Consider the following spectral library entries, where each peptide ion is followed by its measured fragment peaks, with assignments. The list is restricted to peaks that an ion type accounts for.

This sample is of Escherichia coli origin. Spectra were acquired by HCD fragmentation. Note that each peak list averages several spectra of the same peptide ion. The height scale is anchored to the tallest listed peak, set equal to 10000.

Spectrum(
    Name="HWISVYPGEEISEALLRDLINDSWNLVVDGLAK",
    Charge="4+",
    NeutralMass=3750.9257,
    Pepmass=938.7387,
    masses=[284.130, 296.154, 324.148, 388.259, 413.169, 437.233, 503.285, 602.357, 605.324, 623.335, 701.425, 758.409, 786.400, 814.518, 928.555, 1048.536, 1069.519, 1105.081, 1114.629, 1161.630, 1198.562, 1201.667, 1221.170, 1310.671, 1319.680, 1430.745],
    heights=[1663, 1684, 5389, 4319, 3443, 2301, 3020, 6068, 2568, 2859, 8682, 1415, 10000, 3601, 6140, 2768, 1831, 3432, 2571, 3290, 3799, 1788, 2013, 2443, 2038, 1670],
    assignment=["int(PGE)", "a2", "b2", "y4", "int(PGEE)", "b3", "y5", "y6", "b5-18", "b5", "y7", "a6", "b6", "y8", "y9", "b18^2+", "b9", "b19^2+", "y10", "b20^2+", "b10", "y11", "y22^2+", "b23-18^2+", "b23^2+", "y13"]
)
Conf.: very high, 99%